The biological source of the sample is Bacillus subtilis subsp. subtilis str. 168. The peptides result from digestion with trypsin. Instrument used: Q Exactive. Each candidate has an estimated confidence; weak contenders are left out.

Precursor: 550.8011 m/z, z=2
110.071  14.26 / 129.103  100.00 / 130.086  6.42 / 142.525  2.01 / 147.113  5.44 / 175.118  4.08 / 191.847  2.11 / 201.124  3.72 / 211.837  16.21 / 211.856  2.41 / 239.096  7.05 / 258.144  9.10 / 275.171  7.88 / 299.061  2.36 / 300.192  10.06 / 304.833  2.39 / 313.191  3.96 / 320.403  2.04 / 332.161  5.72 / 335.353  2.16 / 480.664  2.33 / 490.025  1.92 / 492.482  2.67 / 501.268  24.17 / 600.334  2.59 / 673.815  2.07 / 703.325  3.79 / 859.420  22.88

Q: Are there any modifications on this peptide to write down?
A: No, none.

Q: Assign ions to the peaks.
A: y_1+ +K 147.113, y_2+ +Q 275.171, y_4+ +PE 501.268, y_6+ +SD 703.325, y_8+ +GV 859.420, b_6+ 600.334, y_1-H2O+ 129.103, y_1-NH3+ 130.086, y_2-NH3+ 258.144

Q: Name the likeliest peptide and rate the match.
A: LKGVSDPEQK [99%]

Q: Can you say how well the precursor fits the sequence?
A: The calculated m/z comes out at 550.8009, for an error of +0.3 ppm.